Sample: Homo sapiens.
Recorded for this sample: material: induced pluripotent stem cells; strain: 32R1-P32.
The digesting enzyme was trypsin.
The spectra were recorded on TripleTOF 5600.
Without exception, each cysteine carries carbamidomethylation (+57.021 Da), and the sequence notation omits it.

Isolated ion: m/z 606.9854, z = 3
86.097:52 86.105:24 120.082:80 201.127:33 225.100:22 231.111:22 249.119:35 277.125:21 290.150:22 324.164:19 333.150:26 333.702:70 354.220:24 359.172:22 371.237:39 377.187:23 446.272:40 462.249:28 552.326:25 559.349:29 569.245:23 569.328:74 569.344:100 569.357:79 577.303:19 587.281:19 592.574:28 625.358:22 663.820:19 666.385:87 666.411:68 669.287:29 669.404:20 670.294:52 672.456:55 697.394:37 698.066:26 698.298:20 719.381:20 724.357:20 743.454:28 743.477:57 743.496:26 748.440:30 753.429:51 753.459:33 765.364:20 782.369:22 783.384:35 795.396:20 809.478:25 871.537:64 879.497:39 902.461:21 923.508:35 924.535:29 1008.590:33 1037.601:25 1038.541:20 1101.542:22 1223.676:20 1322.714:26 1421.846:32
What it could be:
1. AGFTIDLGSGFSPPTPVR [90%]
PTMs: none
Elemental formula: C83H127N21O25
Error: +1.7 ppm
Backbone bonds with an ion: 5 of 17
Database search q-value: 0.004
Protein: Armadillo repeat-containing X-linked protein 2 (ARMCX2, Q7L311)
Protein positions: 59-76
Protein's organism: Homo sapiens
Precursor neutral mass: 1817.934 Da
What each peak is:
86.10 imm L/I
120.08 imm F
333.70 y6^2
354.22 y3-NH3
359.17 b4-H2O
371.24 y3
377.19 b4
569.34 y5
587.28 b6-H2O
666.39 y6
753.43 y7